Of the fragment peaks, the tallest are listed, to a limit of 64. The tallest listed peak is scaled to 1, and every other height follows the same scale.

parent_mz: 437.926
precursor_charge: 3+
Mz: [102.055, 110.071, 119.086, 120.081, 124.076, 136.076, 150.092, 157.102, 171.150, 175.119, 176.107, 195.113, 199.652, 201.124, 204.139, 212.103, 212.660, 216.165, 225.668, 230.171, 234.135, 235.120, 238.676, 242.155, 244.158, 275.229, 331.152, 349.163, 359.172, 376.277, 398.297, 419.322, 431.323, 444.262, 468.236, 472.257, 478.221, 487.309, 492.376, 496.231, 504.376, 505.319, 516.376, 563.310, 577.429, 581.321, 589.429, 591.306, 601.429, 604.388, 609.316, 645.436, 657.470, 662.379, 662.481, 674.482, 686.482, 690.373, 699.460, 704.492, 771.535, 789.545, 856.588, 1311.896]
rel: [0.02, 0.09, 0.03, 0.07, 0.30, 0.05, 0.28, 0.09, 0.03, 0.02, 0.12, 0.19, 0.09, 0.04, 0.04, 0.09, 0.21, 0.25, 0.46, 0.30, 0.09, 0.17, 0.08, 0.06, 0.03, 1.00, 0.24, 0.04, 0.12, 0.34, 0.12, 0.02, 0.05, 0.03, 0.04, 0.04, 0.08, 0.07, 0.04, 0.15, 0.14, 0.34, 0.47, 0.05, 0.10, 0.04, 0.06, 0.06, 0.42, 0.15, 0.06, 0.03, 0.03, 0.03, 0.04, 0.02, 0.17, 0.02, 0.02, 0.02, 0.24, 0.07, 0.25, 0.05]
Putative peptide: HPNFLVVEK[TMT6plex]
Confidence in the match: 99%
Formula: C59[13C]4H99N14[15N]O15 | Protein: V-type proton ATPase subunit F (ATP6V1F, Q16864) | Residues: 33-41 | Protein's organism: Homo sapiens | Observed mass: 1310.756 Da | Residues whose order the peaks leave open: H1-P2
Peak identities: 102.055 is immonium E, 110.071 is immonium H, 120.081 is immonium F, 230.171 is intact tag, 235.120 is b2, 244.158 is y2-H2O++, 331.152 is b3-H2O, 349.163 is b3, 359.172 is internal PNF, 376.277 is y1, 468.236 is a4, 472.257 is internal PNFL, 478.221 is b4-H2O, 487.309 is y2-H2O, 496.231 is b4, 505.319 is y2, 581.321 is a5, 591.306 is b5-H2O, 604.388 is y3, 609.316 is b5, 690.373 is b6-H2O

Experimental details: The sample material stems from Homo sapiens. Recorded for this sample: strain: iPSC line with NKX2-1 GFP and SFTPC tdTomato reporters; material: iPSC-derived alveolar epithelial type 2 cells; genotype: doxycycline-inducible KRAS G12D in AAVS1; extract: whole proteome; tmt mix: doxycycline vs vehicle. Enzyme used for proteolysis: trypsin. Run on Q Exactive HF-X. Fragment m/z values are singly charged equivalents where a charge could be assigned, and as recorded otherwise.